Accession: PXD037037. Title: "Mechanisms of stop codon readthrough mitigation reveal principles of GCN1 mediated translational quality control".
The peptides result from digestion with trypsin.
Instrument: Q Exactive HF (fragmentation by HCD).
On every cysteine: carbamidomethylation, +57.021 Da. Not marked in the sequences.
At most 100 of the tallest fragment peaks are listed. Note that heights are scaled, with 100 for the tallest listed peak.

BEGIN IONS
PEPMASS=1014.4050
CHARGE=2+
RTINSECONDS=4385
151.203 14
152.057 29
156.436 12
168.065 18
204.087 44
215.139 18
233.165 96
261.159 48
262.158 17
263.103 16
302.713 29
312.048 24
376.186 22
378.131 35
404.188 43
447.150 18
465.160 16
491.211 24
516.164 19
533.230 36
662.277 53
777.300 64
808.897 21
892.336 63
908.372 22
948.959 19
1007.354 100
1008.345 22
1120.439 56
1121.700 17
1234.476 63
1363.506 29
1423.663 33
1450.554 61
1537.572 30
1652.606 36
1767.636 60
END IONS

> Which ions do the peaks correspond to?
y3 = 404.188, y4 = 533.230, y5 = 662.277, y6 = 777.300, y7 = 892.336, y8 = 1007.354, y9 = 1120.439, y10 = 1234.476, y11 = 1363.506, y12 = 1450.554, y13 = 1537.572, y14 = 1652.606, y15 = 1767.636, b2 = 261.159, b3 = 376.186, b4 = 491.211, b8 = 908.372, a2 = 233.165, int(FD) = 263.103, int(FDD) = 378.131, int(FDDS) = 465.160

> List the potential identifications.
IFDDSSENLDDDEENRD (99%)

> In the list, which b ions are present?
b2, b3, b4 and b8.

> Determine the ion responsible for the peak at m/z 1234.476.
The peak at m/z 1234.476 comes from y10, that is, the last 10 residues (NLDDDEENRD), charge 1+.